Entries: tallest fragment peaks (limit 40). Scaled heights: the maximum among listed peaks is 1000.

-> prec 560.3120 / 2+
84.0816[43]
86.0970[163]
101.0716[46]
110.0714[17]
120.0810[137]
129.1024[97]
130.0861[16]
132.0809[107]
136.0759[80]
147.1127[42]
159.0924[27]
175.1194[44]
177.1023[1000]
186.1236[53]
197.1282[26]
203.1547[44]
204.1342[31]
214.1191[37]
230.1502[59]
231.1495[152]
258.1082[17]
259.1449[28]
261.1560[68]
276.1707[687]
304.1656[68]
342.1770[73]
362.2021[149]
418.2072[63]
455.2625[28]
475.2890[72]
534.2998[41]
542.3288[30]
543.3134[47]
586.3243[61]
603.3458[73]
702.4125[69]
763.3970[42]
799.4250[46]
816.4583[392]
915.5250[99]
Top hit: (+57.02)-FVNVQLTGGK
ID confidence: 85%
Modifications: carbamidomethylation on the N-terminus
Formula: C50H82N14O15
Calculated monoisotopic mass: 1118.6084 Da
Mass error: +0.9 ppm
Intensity explained: 83%
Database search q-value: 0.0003
Protein: 40S ribosomal protein S30 (BJF96_g3801, A0AA45ANM9)
Residues: 69-78
Observed mass: 1118.609 Da
Peak annotations:
a1: 177.1023
a2: 276.1707
y8: 816.4583
immonium L/I: 86.0970
y4: 362.2021
immonium F: 120.0810
y9: 915.5250
y1-H2O: 129.1024
int. NVQ: 342.1770
y6: 603.3458
y5: 475.2890
y7: 702.4125
y3: 261.1560
b2: 304.1656
b3: 418.2072
y6-NH3: 586.3243
y2-H2O: 186.1236
y8-NH3: 799.4250
immonium Q: 101.0716
immonium K-NH3: 84.0816
y1: 147.1127
int. VN: 214.1191
y2: 204.1342
int. NVQL: 455.2625
y1-NH3: 130.0861

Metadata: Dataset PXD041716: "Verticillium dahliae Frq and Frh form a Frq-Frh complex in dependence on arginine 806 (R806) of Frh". The sample was prepared from Verticillium dahliae JR2. Sample details: strain: JR2; material: mycelium; medium: simulated xylem medium; time: 2 days; extract: GFP pull-down eluate. Protease for the digest: trypsin. The spectra were recorded on Q Exactive HF. Processing: isotope clusters collapsed and converted to charge 1; other peaks left as measured.